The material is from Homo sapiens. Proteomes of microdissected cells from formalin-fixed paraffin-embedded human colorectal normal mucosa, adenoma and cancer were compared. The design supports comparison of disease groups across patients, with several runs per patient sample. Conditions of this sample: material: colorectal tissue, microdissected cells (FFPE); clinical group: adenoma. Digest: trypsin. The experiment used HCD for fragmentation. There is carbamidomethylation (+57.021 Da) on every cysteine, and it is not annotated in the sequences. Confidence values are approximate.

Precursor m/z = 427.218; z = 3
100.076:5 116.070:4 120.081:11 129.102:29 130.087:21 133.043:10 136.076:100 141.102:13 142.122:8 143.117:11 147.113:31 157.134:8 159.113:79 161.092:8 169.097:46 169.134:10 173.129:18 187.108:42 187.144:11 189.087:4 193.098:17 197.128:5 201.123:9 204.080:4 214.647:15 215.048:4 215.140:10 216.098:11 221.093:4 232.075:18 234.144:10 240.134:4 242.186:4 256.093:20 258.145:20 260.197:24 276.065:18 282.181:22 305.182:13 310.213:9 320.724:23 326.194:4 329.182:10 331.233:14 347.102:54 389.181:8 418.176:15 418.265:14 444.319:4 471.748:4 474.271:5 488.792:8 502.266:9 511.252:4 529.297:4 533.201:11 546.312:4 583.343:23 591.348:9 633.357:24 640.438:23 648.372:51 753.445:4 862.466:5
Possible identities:
- SVACDVGYPALK (0.99)
Formula: C56H90N14O18S
Theoretical neutral mass: 1278.6278 Da
Cleavages seen: 10 of 11
Species: Homo sapiens
Precursor neutral mass: 1278.632 Da
Order taken from the database: S1-V2
Peak labels:
129.102,y1-H2O
130.087,y1-NH3
133.043,C(cam) immonium
136.076,Y immonium
147.113,y1
159.113,a2
169.097,b2-H2O
187.108,b2
193.098,internal-GY-CO
204.080,internal-AC-CO
214.647,y4++
221.093,internal-GY
232.075,internal-AC
240.134,b3-H2O
242.186,y2-H2O
258.145,b3
260.197,y2
276.065,internal-CD
282.181,internal-PAL
331.233,y3
347.102,internal-ACD
389.181,internal-GYPA
418.176,b4
533.201,b5
591.348,y5
648.372,y6
862.466,y8